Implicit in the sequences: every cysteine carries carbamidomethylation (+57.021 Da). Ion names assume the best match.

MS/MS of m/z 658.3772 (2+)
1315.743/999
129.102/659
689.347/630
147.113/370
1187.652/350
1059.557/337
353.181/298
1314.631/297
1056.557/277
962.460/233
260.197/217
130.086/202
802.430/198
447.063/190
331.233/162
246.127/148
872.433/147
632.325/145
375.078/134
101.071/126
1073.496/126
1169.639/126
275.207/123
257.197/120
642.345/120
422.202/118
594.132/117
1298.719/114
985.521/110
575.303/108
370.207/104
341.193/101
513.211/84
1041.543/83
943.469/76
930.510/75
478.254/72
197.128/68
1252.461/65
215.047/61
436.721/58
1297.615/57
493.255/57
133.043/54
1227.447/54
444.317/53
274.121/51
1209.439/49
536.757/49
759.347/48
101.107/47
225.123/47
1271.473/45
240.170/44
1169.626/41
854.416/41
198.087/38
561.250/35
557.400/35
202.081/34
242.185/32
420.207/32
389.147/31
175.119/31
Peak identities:
- a1, 101.107
- y1-18, 129.102
- y1-17, 130.086
- y1, 147.113
- b2-17, 240.170
- y2-18, 242.185
- b2, 257.197
- y2, 260.197
- y3, 331.233
- b7^2, 436.721
- y4, 444.317
- y5, 557.400
- b6, 759.347
- b7-18, 854.416
- b7, 872.433
- y8, 930.510
- b8, 985.521
- y9-18, 1041.543
- b9, 1056.557
- y9, 1059.557
- b10, 1169.639
- y10, 1187.652
- precursor, 1315.743
ID: KKEEEDIIALK
Est. probability: 0.99
Mods: none
Elemental formula: C58H102N14O20
Calculated mass: 1314.7395 Da
Precursor error: +0.3 ppm
Explained intensity: 50%
Cleavages seen: 8 of 10
Residues whose order the peaks leave open: E4-D6

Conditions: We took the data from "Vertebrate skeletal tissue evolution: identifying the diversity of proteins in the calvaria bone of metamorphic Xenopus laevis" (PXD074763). The origin of the sample is Xenopus laevis. Digested with trypsin. Measured on Q Exactive HF-X. The peak lists were processed by MaxQuant, which moves fragments of known charge to their 1+ m/z.